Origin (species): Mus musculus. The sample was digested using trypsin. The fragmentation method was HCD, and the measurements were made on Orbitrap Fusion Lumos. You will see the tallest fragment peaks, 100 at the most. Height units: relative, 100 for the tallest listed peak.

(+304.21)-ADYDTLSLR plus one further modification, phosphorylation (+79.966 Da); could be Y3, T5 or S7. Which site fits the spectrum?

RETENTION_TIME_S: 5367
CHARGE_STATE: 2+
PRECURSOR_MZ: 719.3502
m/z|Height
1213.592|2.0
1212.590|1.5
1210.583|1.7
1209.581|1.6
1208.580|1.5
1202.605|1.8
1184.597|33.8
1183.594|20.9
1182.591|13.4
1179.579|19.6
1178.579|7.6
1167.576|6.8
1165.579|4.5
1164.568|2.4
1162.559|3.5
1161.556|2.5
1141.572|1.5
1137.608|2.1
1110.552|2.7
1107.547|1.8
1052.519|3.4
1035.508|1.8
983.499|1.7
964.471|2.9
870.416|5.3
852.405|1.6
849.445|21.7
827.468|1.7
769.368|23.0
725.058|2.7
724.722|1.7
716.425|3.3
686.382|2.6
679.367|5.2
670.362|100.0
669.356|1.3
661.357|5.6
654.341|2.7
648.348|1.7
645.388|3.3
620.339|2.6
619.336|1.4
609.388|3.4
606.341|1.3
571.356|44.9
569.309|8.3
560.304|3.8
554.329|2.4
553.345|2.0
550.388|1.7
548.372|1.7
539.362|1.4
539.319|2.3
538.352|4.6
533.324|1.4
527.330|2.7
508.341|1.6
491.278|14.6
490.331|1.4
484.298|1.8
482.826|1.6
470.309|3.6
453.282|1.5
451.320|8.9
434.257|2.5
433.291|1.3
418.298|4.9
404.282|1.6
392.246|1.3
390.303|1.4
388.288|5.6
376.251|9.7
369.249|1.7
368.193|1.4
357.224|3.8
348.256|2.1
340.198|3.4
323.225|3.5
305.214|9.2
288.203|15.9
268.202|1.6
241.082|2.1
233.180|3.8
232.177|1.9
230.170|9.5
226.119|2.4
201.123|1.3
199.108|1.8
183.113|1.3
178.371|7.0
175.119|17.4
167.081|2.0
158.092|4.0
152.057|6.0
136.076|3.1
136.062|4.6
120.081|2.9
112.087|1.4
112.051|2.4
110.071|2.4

The location is S7: (+304.21)-ADYDTLS(+79.97)LR. For b5 at 870.416 and b6 at 983.499, S7 gives a match and placement on T5 gives none. S7, not Y3, is consistent with b3 at 654.341, b4 at 769.368 and b5 at 870.416.

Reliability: 99%
Marked peaks: p-H3PO4++ (670.362), y5-H3PO4 (571.356), b4 (769.368), y7-H3PO4 (849.445), y1 (175.119), y2 (288.203), b2 (491.278), b1 (376.251), cleaved tag (305.214), b5 (870.416), y1-NH3 (158.092), y3-H3PO4 (357.224), y4-H3PO4 (470.309), b7-H3PO4 (1052.519), imm(Y) (136.076), y8-H3PO4 (964.471), b3 (654.341), y6-H3PO4 (686.382), a1 (348.256), b6 (983.499), b5-H2O (852.405), imm(R-NH3) (112.087)